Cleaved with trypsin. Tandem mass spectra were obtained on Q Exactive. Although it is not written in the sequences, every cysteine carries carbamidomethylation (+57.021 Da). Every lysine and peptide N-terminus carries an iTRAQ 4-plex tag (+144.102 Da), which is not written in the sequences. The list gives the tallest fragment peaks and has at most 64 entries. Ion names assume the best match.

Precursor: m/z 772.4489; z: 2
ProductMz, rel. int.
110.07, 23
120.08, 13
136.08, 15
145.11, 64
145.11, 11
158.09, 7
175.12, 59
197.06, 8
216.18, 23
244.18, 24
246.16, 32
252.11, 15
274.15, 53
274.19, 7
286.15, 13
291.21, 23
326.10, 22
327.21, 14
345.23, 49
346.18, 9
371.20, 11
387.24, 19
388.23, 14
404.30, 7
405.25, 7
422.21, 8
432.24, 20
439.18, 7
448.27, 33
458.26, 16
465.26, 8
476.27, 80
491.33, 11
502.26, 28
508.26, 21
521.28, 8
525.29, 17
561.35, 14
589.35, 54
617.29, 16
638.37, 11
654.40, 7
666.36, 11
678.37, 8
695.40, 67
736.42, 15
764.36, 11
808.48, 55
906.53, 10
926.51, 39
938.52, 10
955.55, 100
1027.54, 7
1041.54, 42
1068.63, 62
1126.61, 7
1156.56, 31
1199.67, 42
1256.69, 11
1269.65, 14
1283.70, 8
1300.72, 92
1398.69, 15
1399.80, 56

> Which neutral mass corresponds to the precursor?
With 1.00728 as the proton mass, (m/z − 1.00728) × 2 = 1542.883 Da.

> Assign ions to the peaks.
y1 (175.12) | y2 (274.19) | y3 (388.23) | y4 (525.29) | y5 (638.37) | y6 (695.40) | y7 (808.48) | y8 (955.55) | y9 (1068.63) | y10 (1199.67) | y11 (1300.72) | b1 (244.18) | b2 (345.23) | b3 (476.27) | b4 (589.35) | b5 (736.42) | b7 (906.53) | y1-NH3 (158.09) | y3-NH3 (371.20) | y4-NH3 (508.26) | y6-NH3 (678.37) | y8-NH3 (938.52) | y11-NH3 (1283.70) | b2-H2O (327.21) | b3-H2O (458.26) | a1 (216.18) | a3 (448.27) | a4 (561.35) | internal HN (252.11) | internal TML (346.18) | internal GLHN (422.21) | immonium H (110.07) | immonium F (120.08) | tag ion (145.11)

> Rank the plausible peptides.
VTMLFLGLHNVR, probability 99%

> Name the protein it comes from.
Aspartate--tRNA ligase, cytoplasmic (Dars1, Q922B2), residues 476 to 487.

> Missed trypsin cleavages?
The peptide contains none.

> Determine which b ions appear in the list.
b1, b2, b3, b4, b5 and b7.